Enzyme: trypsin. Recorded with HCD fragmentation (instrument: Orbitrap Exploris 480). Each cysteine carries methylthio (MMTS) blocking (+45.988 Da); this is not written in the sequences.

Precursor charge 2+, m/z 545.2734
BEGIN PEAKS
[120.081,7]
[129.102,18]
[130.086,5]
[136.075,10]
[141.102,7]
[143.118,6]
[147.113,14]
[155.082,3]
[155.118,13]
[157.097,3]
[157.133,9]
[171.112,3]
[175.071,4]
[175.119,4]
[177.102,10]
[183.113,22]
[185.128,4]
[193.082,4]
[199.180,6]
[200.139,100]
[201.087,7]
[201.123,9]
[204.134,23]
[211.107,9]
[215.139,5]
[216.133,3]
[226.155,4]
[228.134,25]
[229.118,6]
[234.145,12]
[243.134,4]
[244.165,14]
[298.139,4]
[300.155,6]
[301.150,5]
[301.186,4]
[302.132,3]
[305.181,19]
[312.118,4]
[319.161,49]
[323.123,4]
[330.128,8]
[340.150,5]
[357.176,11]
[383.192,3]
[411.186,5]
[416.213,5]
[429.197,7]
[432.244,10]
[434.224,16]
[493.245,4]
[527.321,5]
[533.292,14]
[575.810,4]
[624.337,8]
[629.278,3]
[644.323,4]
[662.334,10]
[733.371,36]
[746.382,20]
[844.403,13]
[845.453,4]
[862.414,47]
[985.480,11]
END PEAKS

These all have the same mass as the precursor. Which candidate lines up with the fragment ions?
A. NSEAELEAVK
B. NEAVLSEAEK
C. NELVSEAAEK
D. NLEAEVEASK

D fits best. Matched b and y ion counts: 1 for A, 1 for B, 3 for C and 10 for D.

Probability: 99%
Peak identities: 200.139 a2; 862.414 y8; 733.371 y7; 228.134 b2; 305.181 y3; 129.102 y1-H2O; 434.224 y4; 533.292 y5; 147.113 y1; 844.403 y8-H2O; 234.145 y2; 357.176 b3; 662.334 y6; 201.123 int. EV-CO; 211.107 b2-NH3; 330.128 int. EAE; 201.087 int. EA; 429.197 int. EAEV; 300.155 int. AEV; 229.118 int. EV; 411.186 b4-NH3; 130.086 y1-NH3; 416.213 y4-H2O; 215.139 int. LE-CO; 340.150 b3-NH3; 644.323 y6-H2O; 243.134 int. LE; 312.118 int. EAE-H2O; 216.133 y2-H2O